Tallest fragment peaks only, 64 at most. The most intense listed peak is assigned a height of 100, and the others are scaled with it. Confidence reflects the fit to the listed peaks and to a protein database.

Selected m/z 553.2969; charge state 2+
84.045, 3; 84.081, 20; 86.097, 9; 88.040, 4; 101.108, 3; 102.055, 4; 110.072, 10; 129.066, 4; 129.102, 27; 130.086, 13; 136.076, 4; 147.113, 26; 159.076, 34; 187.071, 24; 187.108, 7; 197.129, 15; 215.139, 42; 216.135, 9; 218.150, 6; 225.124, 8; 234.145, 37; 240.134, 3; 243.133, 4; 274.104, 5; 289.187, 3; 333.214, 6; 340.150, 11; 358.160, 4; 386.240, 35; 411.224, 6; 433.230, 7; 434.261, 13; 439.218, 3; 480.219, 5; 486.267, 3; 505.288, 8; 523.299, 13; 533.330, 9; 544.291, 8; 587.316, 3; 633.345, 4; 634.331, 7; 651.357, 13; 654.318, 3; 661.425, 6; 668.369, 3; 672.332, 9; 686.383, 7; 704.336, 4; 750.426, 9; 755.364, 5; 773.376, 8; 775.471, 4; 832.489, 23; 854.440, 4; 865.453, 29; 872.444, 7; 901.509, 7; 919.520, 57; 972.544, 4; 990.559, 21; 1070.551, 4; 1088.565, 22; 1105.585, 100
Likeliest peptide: DASGNKVTVSK (confidence 0.99)
Formula: C45H80N14O18 | Mass error: +1.6 ppm | Explained intensity: 61% | Backbone bonds with an ion: 10 of 10 | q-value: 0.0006 | From protein: Uncharacterized protein (NVIE_016740, A0A060HS03) | Location: 947-957 | Termini: one end was not made by the enzyme | Order not shown by the fragments: none
Peak labels:
- immonium K-17, 84.081
- a1, 88.040
- immonium K, 101.108
- y1-18, 129.102
- y1-17, 130.086
- y1, 147.113
- a2, 159.076
- b2, 187.071
- internal VS, 187.108
- y2-18, 216.135
- y2, 234.145
- b3, 274.104
- y3, 333.214
- y4, 434.261
- y5, 533.330
- precursor-18^2+, 544.291
- b7-18, 654.318
- y6, 661.425
- b7, 672.332
- b8-18, 755.364
- b8, 773.376
- y7, 775.471
- y8, 832.489
- b9-18, 854.440
- b9, 872.444
- y9-18, 901.509
- y9, 919.520
- y10-18, 972.544
- y10, 990.559
- precursor, 1105.585

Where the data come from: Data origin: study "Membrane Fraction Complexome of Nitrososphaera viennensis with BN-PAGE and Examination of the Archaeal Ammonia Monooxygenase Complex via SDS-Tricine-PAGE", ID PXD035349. Organism of origin: Nitrososphaera viennensis EN76. The sample: strain: EN76; material: membrane fraction; medium: freshwater medium with ammonium chloride and pyruvate; setting: continuous bioreactor culture; extract: n-dodecyl-beta-D-maltoside solubilised membrane proteins, gel bands. For digestion, trypsin was used. Spectrometer: Q Exactive HF. Processing: isotope clusters collapsed and converted to charge 1; other peaks left as measured.